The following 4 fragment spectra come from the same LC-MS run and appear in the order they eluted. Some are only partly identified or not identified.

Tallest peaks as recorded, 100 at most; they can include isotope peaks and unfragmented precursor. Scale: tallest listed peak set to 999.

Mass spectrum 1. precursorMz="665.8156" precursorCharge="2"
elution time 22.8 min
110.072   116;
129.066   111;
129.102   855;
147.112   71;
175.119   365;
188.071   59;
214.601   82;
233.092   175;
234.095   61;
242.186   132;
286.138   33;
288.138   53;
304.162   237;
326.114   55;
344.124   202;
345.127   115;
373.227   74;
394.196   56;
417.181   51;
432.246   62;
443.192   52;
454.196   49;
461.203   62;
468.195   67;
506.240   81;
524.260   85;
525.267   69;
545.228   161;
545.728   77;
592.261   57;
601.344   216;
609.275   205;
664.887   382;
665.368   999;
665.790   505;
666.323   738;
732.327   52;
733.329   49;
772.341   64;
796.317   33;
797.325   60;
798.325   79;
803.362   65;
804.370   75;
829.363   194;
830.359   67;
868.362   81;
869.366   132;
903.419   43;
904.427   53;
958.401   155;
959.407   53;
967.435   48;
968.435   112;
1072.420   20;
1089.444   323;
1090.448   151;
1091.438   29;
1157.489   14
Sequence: LKMEGHEAMER
Probability: 99%
Formula: C54H91N17O18S2 | Precursor error: -0.2 ppm | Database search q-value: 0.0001 | Protein match: Transcriptional repressor p66-beta (Gatad2b, Q8VHR5) | Taxon: Mus musculus | Precursor neutral mass: 1329.617 Da
Fragment ions:
| m/z | ion |
|---|---|
| 110.072 | immonium H |
| 175.119 | y1 |
| 242.186 | b2 |
| 304.162 | y2 |
| 373.227 | b3 |
| 506.240 | y4 |
| 545.228 | y9^2 |
| 545.728 | y9^2 iso1 |
| 609.275 | y10^2 |
| 772.341 | y6 |
| 829.363 | y7 |
| 830.359 | y7 iso1 |
| 958.401 | y8 |
| 959.407 | y8 iso1 |
| 1072.420 | y9-17 |
| 1089.444 | y9 |
| 1090.448 | y9 iso1 |

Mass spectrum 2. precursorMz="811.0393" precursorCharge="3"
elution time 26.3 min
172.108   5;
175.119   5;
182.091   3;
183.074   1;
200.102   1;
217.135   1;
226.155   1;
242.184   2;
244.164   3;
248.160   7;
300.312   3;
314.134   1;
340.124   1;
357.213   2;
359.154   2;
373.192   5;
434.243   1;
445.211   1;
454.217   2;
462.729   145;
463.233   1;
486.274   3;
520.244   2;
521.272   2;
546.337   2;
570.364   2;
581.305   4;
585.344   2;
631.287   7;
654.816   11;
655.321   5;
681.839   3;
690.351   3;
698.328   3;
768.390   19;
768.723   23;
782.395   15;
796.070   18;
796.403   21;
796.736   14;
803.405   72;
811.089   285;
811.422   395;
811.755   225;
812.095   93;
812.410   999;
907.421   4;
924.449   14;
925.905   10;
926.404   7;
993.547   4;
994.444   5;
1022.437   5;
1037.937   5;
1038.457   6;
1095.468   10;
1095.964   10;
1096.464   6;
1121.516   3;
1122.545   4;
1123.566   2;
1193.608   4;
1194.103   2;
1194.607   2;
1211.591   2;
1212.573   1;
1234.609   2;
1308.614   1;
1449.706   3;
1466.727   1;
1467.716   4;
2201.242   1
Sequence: LKDSHWEENRNENSGNSWTK
Probability: 90%
Formula: C102H151N33O37 | Precursor error: +0.5 ppm | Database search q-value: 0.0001 | Protein match: MKIAA3013 protein (Scaf11, Q6ZPE9) | Taxon: Mus musculus | Precursor neutral mass: 2430.096 Da
Fragment ions:
| m/z | ion |
|---|---|
| 242.184 | b2 |
| 248.160 | y2 |
| 357.213 | b3 |
| 434.243 | y3 |
| 521.272 | y4 |
| 581.305 | b5 |
| 925.905 | y15^2 |
| 926.404 | y15^2 iso1 |
| 994.444 | y16^2 |
| 1022.437 | y9 |
| 1037.937 | y17^2 |
| 1095.468 | y18^2 |
| 1095.964 | y18^2 iso1 |
| 1096.464 | y18^2 iso2 |
| 1121.516 | b9-18 |

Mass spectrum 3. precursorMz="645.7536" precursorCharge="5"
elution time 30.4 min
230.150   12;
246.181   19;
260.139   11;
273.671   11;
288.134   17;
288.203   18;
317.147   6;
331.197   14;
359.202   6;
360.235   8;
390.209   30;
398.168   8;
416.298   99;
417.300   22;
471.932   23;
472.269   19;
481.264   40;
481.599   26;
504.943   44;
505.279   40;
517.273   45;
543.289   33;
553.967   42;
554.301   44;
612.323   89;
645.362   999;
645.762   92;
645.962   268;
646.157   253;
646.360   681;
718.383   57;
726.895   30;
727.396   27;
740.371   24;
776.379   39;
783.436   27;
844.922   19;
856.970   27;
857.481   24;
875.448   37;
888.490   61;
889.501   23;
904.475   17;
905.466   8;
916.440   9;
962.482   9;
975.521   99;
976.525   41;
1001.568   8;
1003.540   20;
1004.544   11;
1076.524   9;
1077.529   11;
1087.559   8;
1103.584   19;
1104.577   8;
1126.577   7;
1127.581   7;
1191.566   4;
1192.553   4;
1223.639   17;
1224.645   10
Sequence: VARPERPRVDAGHAFLTKPPAREPASSPSK
Probability: 60%
Precursor neutral mass: 3223.732 Da
Fragment ions:
| m/z | ion |
|---|---|
| 331.197 | y3 |
| 481.264 | b13^3 |
| 481.599 | b13^3 iso1 |
| 504.943 | b14^3 |
| 505.279 | b14^3 iso1 |
| 553.967 | b15^3 |
| 554.301 | b15^3 iso1 |
| 612.323 | y12^2 |
| 718.383 | y14-17^2 |
| 726.895 | y14^2 |
| 727.396 | y14^2 iso1 |
| 783.436 | y15^2 |
| 856.970 | y16^2 |
| 1126.577 | y11 |
| 1127.581 | y11 iso1 |
| 1223.639 | y12 |
| 1224.645 | y12 iso1 |

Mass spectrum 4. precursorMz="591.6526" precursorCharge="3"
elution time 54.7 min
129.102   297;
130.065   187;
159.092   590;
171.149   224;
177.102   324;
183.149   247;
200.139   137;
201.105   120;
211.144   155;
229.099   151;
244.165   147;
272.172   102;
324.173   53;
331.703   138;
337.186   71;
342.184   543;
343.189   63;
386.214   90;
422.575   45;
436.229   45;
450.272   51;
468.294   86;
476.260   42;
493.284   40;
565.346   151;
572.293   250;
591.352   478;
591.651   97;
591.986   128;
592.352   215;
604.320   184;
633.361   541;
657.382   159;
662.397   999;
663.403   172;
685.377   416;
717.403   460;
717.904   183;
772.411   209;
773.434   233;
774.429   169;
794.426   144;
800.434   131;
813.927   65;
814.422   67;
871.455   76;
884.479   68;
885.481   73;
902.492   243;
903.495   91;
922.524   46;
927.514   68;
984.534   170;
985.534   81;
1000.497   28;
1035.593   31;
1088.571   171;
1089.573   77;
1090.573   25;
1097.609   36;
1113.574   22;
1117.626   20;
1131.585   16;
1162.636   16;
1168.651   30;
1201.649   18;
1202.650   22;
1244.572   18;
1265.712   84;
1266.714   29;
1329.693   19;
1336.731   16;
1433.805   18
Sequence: RQTWLWEEDRILK
Probability: 99%
Formula: C81H125N23O22 | Precursor error: -0.6 ppm | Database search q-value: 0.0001 | Protein match: Telomeric repeat-binding factor 1 (Terf1, P70371) | Taxon: Mus musculus | Precursor neutral mass: 1771.936 Da
Fragment ions:
| m/z | ion |
|---|---|
| 129.102 | y1-18 |
| 159.092 | immonium W |
| 386.214 | b3 |
| 436.229 | b6^2 |
| 572.293 | b4 |
| 591.651 | precursor^3 |
| 591.986 | precursor^3 iso1 |
| 657.382 | a5 |
| 685.377 | b5 |
| 813.927 | b12^2 |
| 871.455 | b6 |
| 884.479 | y7-18 |
| 885.481 | y7-18 iso1 |
| 902.492 | y7 |
| 903.495 | y7 iso1 |
| 1000.497 | b7 |
| 1088.571 | y8 |
| 1089.573 | y8 iso1 |
| 1090.573 | y8 iso2 |
| 1201.649 | y9 |
| 1202.650 | y9 iso1 |
| 1244.572 | b9 |
Probably co-isolated: MPLPAPALGHQPPPVPR, 3+, precursor 592.33. Ions: b2 229.099, y2 272.172, b3 342.184, y4 468.294, y5 565.346, y6 662.397, y8 927.514, y9 984.534, y11 1168.651, y12 1265.712, y14 1433.805

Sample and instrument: The biological material was derived from Mus musculus. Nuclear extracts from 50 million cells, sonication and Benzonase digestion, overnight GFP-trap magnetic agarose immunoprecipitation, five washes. Sample conditions: material: nuclear extract; extract: GFP-trap immunoprecipitate. Peptides were generated by digestion with trypsin. The peptide ions were fragmented by HCD; the mass spectrometer was Q Exactive HF-X.